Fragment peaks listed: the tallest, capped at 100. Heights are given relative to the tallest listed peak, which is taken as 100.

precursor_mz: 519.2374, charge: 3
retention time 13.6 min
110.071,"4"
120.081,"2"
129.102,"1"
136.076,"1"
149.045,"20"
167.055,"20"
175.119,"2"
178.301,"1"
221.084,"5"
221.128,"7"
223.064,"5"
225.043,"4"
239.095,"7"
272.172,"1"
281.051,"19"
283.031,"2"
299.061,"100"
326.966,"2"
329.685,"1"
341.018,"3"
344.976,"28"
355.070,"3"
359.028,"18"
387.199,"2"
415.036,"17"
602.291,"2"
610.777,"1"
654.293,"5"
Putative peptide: TFSGSSTDDETRPR (probable, 90%)
Error: -0.4 ppm
Explained intensity: 8%
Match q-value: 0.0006
Species: Scylla paramamosain
Observed mass: 1554.690 Da
Residues whose order the peaks leave open: T1-F2, G4-D8, E10-R12
Fragment assignments:
m/z 120.081: immonium F
m/z 175.119: y1
m/z 221.128: a2
m/z 272.172: y2
m/z 329.685: y5++
m/z 387.199: y6++
m/z 610.777: y11++
m/z 654.293: y12++

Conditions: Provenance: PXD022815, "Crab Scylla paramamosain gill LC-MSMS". Sampled organism(s): Scylla paramamosain. Proteins were digested with trypsin. The mass spectrometer used was Orbitrap Fusion Lumos, with HCD as the fragmentation method.